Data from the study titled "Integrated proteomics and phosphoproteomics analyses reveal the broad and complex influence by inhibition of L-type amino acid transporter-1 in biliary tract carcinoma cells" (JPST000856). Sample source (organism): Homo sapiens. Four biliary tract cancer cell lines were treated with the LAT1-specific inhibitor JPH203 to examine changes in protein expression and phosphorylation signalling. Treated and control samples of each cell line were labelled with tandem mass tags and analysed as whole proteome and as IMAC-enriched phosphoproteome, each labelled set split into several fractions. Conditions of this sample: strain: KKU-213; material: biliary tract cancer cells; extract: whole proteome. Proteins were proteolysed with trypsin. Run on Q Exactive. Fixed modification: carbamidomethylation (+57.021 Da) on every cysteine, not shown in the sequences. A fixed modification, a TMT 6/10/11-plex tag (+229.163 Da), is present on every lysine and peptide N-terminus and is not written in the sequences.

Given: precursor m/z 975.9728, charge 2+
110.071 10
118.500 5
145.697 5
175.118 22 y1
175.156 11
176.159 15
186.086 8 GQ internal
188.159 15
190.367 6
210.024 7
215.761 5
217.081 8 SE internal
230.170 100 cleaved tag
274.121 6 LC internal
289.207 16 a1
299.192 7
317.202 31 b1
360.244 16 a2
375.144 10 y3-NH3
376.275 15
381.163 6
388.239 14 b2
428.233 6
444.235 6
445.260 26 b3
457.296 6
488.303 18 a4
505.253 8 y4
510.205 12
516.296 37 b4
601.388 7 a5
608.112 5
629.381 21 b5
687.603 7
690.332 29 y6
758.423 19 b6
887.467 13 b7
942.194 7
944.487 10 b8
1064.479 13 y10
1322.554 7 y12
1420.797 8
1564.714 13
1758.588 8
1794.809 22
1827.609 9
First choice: SAGALEEGTSEGQLCGR
Match probability: 99%
PTMs: only the fixed ones
Molecular formula: C75[13C]4H132N23[15N]O31S
Mass error: -0.3 ppm
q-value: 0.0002
Protein match: Armadillo repeat-containing protein 10 (ARMC10, Q8N2F6)
Protein positions: 45-61
Taxon: Homo sapiens
Stretches of unproven order: T9-E11, G12-Q13, L14-G16